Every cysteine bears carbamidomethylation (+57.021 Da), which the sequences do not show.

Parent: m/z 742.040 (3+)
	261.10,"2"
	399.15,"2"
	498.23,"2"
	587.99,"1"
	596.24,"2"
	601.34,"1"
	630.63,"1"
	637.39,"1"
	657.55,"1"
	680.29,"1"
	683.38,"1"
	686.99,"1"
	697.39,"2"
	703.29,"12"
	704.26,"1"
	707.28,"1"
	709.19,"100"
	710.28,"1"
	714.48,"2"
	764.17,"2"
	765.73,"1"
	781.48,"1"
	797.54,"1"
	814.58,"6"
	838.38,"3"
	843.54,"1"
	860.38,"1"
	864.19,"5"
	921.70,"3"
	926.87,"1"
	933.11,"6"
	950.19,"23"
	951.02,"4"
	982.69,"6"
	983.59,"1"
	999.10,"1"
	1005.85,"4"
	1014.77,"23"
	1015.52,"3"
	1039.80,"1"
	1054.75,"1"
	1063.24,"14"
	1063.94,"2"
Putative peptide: VPEGDVTVILNNLLEGYDNK and a sodium ion in place of a proton (+21.982 Da), position not fixed by the fragments, 90%
Precursor neutral mass: 2223.098 Da
Fragment ions: 261.10: y2, 596.24: y5, 714.48: y12^2, 814.58: y14^2, 864.19: y15^2, 921.70: y16^2, 950.19: y17^2, 1014.77: y18^2, 1063.24: y19^2, 982.69: b18^2

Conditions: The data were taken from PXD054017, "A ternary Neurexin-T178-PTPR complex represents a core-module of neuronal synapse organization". The study's record names Mus musculus and Rattus norvegicus. Conditions of this sample: material: brain membrane fraction; treatment: affinity purification with anti-GBRG2; method: Orbitrap Elite, CID top10. Proteolysis was carried out with trypsin. MS2 resolution: low (0.5 m/z tolerance).